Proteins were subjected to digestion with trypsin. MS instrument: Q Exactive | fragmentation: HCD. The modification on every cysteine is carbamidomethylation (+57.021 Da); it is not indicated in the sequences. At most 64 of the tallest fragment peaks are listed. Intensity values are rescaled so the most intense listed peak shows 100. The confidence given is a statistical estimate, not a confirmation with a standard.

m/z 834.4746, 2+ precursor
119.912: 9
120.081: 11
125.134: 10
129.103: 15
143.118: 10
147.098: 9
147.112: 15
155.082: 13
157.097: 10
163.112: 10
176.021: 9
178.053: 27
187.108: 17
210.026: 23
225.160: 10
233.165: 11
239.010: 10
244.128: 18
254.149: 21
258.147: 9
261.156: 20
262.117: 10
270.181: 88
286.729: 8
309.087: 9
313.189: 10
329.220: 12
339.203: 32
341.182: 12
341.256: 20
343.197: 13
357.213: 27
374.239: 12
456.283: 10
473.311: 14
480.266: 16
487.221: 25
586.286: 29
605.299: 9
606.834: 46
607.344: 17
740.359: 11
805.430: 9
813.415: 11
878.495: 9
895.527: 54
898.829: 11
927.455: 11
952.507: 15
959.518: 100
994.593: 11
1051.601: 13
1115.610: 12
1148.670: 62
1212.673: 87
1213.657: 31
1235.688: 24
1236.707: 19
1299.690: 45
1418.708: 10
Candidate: VGIVSPGVPM[+15.9949]EIVLNK (99%)
PTMs: oxidation on M10
Calculated monoisotopic mass: 1666.9328 Da
Explained intensity: 62%
Cleavages seen: 10 of 15
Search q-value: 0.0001
Order not shown by the fragments: V1-G2, G7-V8, P9-I12
Annotation: a2 at 129.103, y1 at 147.112, int. PG at 155.082, b2 at 157.097, int. VS at 187.108, y2-NH3 at 244.128, int. PGV at 254.149, y2 at 261.156, b3 at 270.181, int. VSPG at 341.182, y3-NH3 at 357.213, y3 at 374.239, b5 at 456.283, y4 at 473.311, y8++ at 480.266, int. PM[+15.9949]EI at 487.221, int. PM[+15.9949]EIV at 586.286, y11++ at 606.834, y8-CH4SO at 895.527, y8 at 959.518, y9-CH4SO at 994.593, y10 at 1115.610, y11-CH4SO at 1148.670, y11 at 1212.673, y12 at 1299.690